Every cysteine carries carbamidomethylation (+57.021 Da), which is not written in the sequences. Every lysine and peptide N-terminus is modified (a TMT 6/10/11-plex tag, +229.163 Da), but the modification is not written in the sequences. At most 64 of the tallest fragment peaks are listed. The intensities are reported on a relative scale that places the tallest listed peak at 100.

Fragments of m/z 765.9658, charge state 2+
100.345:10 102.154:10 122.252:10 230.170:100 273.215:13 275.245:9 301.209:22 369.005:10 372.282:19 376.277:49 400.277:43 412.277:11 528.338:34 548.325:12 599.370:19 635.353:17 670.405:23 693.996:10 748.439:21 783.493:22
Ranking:
1) AVQAAILSGDK - 0.99
PTMs: only the fixed ones
Chemical formula: C62[13C]8H121N15[15N]2O20
Precursor error: -0.8 ppm
Intensity explained: 85%
Cleavages seen: 9 of 10
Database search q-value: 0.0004
Organism: Homo sapiens
Fragment assignments:
m/z 230.17: tag ion
m/z 273.22: a1
m/z 301.21: b1
m/z 372.28: a2
m/z 376.28: y1
m/z 400.28: b2
m/z 528.34: b3
m/z 548.33: y3
m/z 599.37: b4
m/z 635.35: y4
m/z 670.41: b5
m/z 748.44: y5
m/z 783.49: b6

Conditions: The specimen is from Homo sapiens. The sample was digested using trypsin.